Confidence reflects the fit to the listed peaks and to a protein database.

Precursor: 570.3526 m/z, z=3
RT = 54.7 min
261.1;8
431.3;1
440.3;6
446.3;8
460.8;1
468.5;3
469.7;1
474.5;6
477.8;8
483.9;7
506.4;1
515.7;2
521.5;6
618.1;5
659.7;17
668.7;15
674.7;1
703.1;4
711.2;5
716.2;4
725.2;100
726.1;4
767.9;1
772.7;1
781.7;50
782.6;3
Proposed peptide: IVRKAITRPAQTILE (confidence 99%)
Modified residues: none
Elemental formula: C76H137N23O21
Explained intensity: 72%
From protein: Heat shock protein 60, mitochondrial (hsp60, Q09864)
Location: 474-488
Neutral mass: 1708.036 Da
Annotated peaks:
- y(2), 261.1
- b(11)++, 618.1
- b(12)++, 668.7
- b(13)++, 725.2
- b(14)++, 781.7
- b(12)-H2O++, 659.7

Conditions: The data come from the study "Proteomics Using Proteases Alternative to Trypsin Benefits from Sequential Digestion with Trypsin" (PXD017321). The biological source of the sample is Schizosaccharomyces pombe OY26. The sample: strain: oy26; material: whole cell lysate; extract: in-gel digest with GluC. Proteolysis: Glu-C. Instrument: LTQ Orbitrap Elite; fragmentation: CID. Fragment m/z values are accurate only to about 0.5.